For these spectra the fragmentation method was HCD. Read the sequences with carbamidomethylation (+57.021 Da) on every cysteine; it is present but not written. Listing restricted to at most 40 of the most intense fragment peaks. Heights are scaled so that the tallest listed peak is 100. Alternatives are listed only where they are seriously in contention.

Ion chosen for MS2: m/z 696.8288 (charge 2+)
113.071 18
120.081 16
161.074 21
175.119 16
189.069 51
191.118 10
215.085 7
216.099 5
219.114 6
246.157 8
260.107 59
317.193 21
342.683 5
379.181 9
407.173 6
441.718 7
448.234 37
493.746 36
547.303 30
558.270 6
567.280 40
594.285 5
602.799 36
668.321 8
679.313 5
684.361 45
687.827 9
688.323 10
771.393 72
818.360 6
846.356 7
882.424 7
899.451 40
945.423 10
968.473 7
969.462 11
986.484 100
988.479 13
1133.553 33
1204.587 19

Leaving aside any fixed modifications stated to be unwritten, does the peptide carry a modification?
No, none to report.

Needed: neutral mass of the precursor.
By the relation M = (m/z − 1.00728) × 2, M is 1391.643 Da.

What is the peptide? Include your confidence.
GMAFSQSHVMAAR, probability 99%

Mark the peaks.
120.081  imm(F)
161.074  a2
175.119  y1
189.069  b2
191.118  internal-AF-CO
216.099  internal-SQ
219.114  internal-AF
246.157  y2
260.107  b3
317.193  y3
342.683  y6++
379.181  a4
407.173  b4
441.718  y8-NH3++
448.234  y4
493.746  y9++
547.303  y5
558.270  y10-H2O++
567.280  y10++
594.285  y11-NH3++
602.799  y11++
668.321  y12++
684.361  y6
687.827  prec-H2O++
688.323  prec-H2O++ M+1
771.393  y7
818.360  a8
846.356  b8
882.424  y8-NH3
899.451  y8
945.423  b9
968.473  y9-H2O
969.462  y9-NH3
986.484  y9
1133.553  y10
1204.587  y11

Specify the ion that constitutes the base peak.
The peak at m/z 986.484 is y9: the last 9 residues (SQSHVMAAR), charge 1+.

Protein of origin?
Metallophosphoesterase domain-containing protein 1 (MPPED1, O15442), residues 24 to 36.

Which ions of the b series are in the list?
b2, b3, b4, b8 and b9.

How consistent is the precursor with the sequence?
The error is -0.6 ppm relative to the theoretical m/z of 696.8292.